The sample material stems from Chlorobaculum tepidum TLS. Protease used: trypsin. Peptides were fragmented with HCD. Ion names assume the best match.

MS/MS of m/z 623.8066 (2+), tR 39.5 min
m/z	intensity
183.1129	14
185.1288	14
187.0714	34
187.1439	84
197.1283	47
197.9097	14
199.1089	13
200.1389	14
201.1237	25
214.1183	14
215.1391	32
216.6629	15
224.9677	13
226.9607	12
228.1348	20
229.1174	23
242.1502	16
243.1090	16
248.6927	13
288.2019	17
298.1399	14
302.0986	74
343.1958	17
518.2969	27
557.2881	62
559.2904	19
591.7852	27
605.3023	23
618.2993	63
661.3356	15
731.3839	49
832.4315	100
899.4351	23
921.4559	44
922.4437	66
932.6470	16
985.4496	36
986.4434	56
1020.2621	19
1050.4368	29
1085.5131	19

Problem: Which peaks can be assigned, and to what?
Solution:
mz,ion
618.2993,y4
731.3839,y5
832.4315,y6
187.0714,b2
302.0986,b3

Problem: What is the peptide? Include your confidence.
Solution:
1. ADDLTIWEQR: secure

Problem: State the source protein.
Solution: Acylneuraminate cytidylyltransferase (neuA, Q8KDA1), residues 138 to 147.

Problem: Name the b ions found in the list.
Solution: b2 and b3.

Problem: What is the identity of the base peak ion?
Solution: m/z 832.4315 is y6: the last 6 residues (TIWEQR), charge 1+.

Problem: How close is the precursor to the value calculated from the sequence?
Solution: From the calculated m/z, 623.8068, an error of -0.3 ppm follows.